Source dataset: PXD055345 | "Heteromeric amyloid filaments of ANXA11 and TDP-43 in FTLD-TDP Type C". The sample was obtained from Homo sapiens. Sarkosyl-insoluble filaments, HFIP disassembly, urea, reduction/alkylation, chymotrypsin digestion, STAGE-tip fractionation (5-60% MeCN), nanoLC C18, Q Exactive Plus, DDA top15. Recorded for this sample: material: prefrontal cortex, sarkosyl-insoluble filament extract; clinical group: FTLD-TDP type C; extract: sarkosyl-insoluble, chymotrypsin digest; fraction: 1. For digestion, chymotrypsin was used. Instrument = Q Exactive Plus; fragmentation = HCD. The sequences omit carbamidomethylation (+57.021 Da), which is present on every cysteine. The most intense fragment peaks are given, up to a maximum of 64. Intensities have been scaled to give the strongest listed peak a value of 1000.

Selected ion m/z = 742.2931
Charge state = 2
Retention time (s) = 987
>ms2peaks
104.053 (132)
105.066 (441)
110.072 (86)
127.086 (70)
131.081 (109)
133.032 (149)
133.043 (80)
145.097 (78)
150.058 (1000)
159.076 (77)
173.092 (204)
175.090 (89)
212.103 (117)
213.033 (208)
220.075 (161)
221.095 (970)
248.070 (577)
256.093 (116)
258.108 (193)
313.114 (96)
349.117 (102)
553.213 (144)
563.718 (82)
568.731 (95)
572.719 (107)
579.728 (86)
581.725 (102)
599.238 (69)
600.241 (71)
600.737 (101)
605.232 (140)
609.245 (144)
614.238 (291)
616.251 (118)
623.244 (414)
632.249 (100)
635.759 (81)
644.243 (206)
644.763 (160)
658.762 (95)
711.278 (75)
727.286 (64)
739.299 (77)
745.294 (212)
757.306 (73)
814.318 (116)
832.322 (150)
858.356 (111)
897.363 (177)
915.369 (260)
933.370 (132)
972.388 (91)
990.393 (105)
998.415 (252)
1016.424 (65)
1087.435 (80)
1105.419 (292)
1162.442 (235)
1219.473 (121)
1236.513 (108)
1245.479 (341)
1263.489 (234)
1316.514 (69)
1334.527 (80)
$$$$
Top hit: SCTSAHTSTGDGTAM
Conf.: 99%
Other candidates: -
Modified residues: only the fixed ones | Chemical formula: C55H90N18O26S2 | Intensity explained: 66% | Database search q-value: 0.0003 | From protein: Succinate dehydrogenase [ubiquinone] flavoprotein subunit, mitochondrial (SDHA, P31040) | Species: Homo sapiens | Neutral mass: 1482.572 Da | Termini: one end was not made by the enzyme | Residues whose order the peaks leave open: S1-C2, S4-H6
Ions assigned: y1 +M = 150.058, y2 +A = 221.095, y13 = 1236.513, b2 +SC = 248.070, b3 +T = 349.117, b6 +SAH = 644.243, b7 +T = 745.294, b8 +S = 832.322, b9 +T = 933.370, b10 +G = 990.393, b11 +D = 1105.419, b11^2 = 553.213, b12 +G = 1162.442, b12^2 = 581.725, b13 +T = 1263.489, b13^2 = 632.249, b14 +A = 1334.527, b7-H2O = 727.286, b8-H2O = 814.318, b9-H2O = 915.369, b10-H2O = 972.388, b12-H2O^2 = 572.719, b13-H2O = 1245.479, b13-H2O^2 = 623.244, b14-H2O = 1316.514, b14-H2O^2 = 658.762, a2 = 220.075, a6 = 616.251, int. SA-CO = 131.081, int. TA-CO = 145.097, int. SA = 159.076, int. TA = 173.092, Imm-M = 104.053, Imm-H = 110.072, Imm-C(cam) = 133.043